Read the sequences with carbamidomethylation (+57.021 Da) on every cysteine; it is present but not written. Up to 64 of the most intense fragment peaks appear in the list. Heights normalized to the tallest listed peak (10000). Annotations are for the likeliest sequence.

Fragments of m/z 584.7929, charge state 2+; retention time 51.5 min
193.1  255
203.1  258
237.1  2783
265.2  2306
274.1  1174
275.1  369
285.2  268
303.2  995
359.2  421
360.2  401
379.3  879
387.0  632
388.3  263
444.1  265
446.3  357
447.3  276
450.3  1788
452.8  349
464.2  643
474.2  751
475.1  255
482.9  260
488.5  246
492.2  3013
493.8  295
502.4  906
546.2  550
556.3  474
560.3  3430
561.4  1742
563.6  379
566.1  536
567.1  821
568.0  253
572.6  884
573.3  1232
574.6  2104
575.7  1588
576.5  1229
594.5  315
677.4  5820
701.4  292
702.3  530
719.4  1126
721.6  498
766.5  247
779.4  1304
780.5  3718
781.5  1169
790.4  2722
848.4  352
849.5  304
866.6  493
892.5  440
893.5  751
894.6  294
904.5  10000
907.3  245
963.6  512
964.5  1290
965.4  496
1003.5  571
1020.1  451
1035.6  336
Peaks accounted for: [(303.2, "y2+"), (450.3, "y3+"), (677.4, "y5+"), (790.4, "y6+"), (904.5, "y7+"), (452.8, "y7++"), (265.2, "b2+"), (379.3, "b3+"), (492.2, "b4+"), (719.4, "b6+"), (866.6, "b7+"), (1003.5, "b8+"), (502.4, "b8++"), (285.2, "y2-H2O+"), (474.2, "b4-H2O+"), (573.3, "b5-H2O+"), (701.4, "b6-H2O+"), (702.3, "b6-NH3+"), (848.4, "b7-H2O+"), (237.1, "a2+"), (475.1, "b4-H2O+ isotope")]
Putative IDs:
1) TYNLVQFHF	99%
Modifications: none | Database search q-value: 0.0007 | Observed mass: 1167.571 Da | Residues whose order the peaks leave open: T1-Y2, V5-Q6

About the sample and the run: The material is from Verticillium longisporum. Conditions of this sample: strain: Vl43; material: culture supernatant (exoproteome); medium: simulated xylem medium; time: 4 days in test medium after 4 days pre-culture. Protein cleavage by trypsin. MS2 spectra: CID, acquired on LTQ Orbitrap Velos. The fragment scans are low resolution (about ±0.5 m/z).